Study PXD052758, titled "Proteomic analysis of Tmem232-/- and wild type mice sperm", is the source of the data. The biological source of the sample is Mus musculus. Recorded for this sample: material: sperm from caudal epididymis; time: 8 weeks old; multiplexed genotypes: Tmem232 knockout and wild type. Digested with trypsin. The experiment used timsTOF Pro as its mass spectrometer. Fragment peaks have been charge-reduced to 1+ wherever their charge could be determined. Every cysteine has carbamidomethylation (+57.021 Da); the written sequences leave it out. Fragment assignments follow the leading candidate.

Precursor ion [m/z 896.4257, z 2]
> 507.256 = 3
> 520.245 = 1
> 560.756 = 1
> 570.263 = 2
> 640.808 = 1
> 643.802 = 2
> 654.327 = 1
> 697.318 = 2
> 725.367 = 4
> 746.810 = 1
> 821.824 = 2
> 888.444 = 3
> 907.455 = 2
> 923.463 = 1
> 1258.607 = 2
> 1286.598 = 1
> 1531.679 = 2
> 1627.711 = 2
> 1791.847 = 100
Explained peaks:
507.256,y4
654.327,y5
725.367,y6
697.318,b6
907.455,b8
560.756,b10-H2O^2
1791.847,prec
Sequence: RHTAACPLCAFCSLK
Confidence: 0.90
Not ruled out: -
Elemental formula: C75H122N24O21S3 | Calculated mass: 1790.8379 Da | Precursor mass error: -0.6 ppm | Explained intensity: 85% | Bond coverage: 5 of 14 | Protein's organism: Mus musculus | Observed mass: 1790.837 Da